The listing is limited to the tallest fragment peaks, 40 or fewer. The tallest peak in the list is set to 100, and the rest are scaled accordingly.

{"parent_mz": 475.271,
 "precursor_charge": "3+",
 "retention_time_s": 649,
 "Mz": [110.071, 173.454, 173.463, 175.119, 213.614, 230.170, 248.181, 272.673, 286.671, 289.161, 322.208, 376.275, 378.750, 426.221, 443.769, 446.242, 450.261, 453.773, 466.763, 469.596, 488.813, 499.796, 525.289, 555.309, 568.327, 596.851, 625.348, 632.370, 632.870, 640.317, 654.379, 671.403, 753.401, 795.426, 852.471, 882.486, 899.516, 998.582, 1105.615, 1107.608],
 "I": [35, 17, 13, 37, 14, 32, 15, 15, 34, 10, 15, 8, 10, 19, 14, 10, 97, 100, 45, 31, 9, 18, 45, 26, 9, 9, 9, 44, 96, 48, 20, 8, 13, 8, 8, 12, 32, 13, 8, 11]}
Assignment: [TMT6plex]-RGEVIDVHNR - high, 99%
Modifications: a TMT 6/10/11-plex tag on the N-terminus; Formula: C57[13C]4H103N20[15N]O18; Cleavages seen: 7 of 9; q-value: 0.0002; Measured neutral mass: 1422.791 Da
Annotated peaks:
175.119: y1
289.161: y2
426.221: y3
213.614: y3++
525.289: y4
640.317: y5
753.401: y6
852.471: y7
286.671: b3++
671.403: b4
899.516: b6
450.261: b6++
998.582: b7
499.796: b7++
568.327: b8++
625.348: b9++
555.309: b3-NH3
654.379: b4-NH3
882.486: b6-NH3
469.596: prec-NH3+++
110.071: imm. H
230.170: whole tag

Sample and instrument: Sample organism: Homo sapiens. Recorded for this sample: material: sperm from semen; clinical group: normal. The peptides come from proteins digested with trypsin. Fragmentation by HCD; spectra measured on Orbitrap Fusion.